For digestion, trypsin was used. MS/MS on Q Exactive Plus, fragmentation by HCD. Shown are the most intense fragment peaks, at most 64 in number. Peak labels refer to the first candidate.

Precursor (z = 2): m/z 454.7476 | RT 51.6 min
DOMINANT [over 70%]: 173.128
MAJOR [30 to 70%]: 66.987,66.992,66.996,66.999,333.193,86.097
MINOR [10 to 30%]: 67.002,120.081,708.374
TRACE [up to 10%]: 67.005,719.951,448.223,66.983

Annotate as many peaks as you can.
immonium L/I = 86.097; immonium F = 120.081; a2 = 173.128; y2 = 333.193; y3 = 448.223; y5 = 708.374

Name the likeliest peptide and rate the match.
SIFLDWK
Reliability: good
Could also be: n/a

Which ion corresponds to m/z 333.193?
Ion y2 is the peak at m/z 333.193: the last 2 residues (WK), charge 1+.

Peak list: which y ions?
y2, y3 and y5.